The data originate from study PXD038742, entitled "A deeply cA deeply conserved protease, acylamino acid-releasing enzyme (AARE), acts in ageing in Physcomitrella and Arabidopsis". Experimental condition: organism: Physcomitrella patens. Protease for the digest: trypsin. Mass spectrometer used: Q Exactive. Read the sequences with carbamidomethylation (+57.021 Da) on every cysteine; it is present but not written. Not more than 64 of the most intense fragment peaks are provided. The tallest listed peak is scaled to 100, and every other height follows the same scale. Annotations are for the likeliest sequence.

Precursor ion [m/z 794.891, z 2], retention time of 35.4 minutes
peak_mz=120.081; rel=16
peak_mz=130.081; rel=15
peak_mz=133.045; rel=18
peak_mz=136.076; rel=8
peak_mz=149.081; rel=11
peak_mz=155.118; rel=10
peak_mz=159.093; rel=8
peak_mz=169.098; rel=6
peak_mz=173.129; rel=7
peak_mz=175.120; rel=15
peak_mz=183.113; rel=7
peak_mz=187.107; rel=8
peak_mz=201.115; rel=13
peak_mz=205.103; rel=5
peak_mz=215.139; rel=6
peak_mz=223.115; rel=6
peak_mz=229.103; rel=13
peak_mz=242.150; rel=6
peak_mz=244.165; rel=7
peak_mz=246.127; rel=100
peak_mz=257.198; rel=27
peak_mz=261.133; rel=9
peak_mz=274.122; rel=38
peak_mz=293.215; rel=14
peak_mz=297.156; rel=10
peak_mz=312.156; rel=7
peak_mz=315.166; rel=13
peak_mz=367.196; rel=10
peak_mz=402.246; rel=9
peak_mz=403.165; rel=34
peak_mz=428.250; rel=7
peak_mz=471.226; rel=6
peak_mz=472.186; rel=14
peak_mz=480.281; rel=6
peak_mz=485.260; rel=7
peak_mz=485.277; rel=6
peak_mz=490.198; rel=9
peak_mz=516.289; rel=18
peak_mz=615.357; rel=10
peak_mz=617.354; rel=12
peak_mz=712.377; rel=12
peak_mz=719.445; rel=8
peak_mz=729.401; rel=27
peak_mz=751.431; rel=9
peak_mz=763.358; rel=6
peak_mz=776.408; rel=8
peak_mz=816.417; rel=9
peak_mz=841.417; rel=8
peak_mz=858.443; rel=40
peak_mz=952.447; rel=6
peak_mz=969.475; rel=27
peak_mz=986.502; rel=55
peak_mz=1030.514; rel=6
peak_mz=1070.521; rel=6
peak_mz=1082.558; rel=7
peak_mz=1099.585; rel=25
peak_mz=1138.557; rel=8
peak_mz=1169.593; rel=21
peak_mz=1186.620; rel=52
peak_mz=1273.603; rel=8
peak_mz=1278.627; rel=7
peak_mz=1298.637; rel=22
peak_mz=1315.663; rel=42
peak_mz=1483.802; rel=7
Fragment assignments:
y3	402.25
y4	516.29
y5	615.36
y6	729.40
y7	858.44
y8	986.50
y9	1099.59
y10	1186.62
y11	1315.66
b2	274.12
b3	403.17
b4	490.20
y6-NH3	712.38
y7-NH3	841.42
y8-NH3	969.48
y9-NH3	1082.56
y10-NH3	1169.59
y11-NH3	1298.64
b4-H2O	472.19
a1	133.05
a2	246.13
int LQ	242.15
Proposed peptides:
1. CLESLQENVNRLN, 0.99
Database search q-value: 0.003
Observed mass: 1587.767 Da
Order taken from the database: C1-L2, R11-N13